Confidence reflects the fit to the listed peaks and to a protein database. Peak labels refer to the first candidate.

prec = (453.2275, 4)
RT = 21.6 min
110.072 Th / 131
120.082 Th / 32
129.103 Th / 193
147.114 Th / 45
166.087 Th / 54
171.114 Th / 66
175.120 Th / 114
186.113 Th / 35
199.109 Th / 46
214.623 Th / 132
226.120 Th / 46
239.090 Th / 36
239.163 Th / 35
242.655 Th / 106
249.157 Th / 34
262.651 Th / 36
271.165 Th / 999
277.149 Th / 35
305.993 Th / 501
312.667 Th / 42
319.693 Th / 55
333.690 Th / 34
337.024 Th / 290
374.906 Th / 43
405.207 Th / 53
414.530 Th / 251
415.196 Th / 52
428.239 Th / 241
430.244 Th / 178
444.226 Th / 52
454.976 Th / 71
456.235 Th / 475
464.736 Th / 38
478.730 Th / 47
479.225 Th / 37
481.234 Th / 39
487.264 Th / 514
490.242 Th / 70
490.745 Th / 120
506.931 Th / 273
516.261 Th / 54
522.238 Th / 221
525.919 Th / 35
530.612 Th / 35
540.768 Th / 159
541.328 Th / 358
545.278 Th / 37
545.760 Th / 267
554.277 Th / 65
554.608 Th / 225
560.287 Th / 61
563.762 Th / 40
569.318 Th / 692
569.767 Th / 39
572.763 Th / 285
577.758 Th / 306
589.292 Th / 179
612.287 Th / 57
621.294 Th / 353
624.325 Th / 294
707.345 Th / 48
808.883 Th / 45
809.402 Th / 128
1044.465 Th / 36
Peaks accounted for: 175.120 = y1, 430.244 = y4, 487.264 = y5, 624.325 = y6, 312.667 = y6(2+), 809.402 = y8, 405.207 = y8(2+), 478.730 = y9(2+), 522.238 = y10(2+), 572.763 = y11(2+), 621.294 = y12(2+), 414.530 = y12(3+), 456.235 = b6, 569.318 = b7, 333.690 = b8(2+), 490.242 = y10-64(2+), 540.768 = y11-64(2+), 563.762 = y11-18(2+), 589.292 = y12-64(2+), 612.287 = y12-18(2+), 428.239 = a6, 541.328 = a7, 171.114 = int. PT-28, 199.109 = int. PT, 110.072 = immonium H
Top candidate: GGGRGALPTSM[Oxidation]GQHGPSAR, probability 99%
Monoisotopic mass: 1808.8700 Da | Mass error: +6.0 ppm | Backbone bonds with an ion: 10 of 18 | From protein: Tumor necrosis factor receptor superfamily member 10A (TNFRSF10A, O00220) | Organism: Homo sapiens | Neutral mass: 1808.881 Da

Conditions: This sample is of Homo sapiens origin. Proteins were proteolysed with trypsin. The spectra were recorded with HCD fragmentation.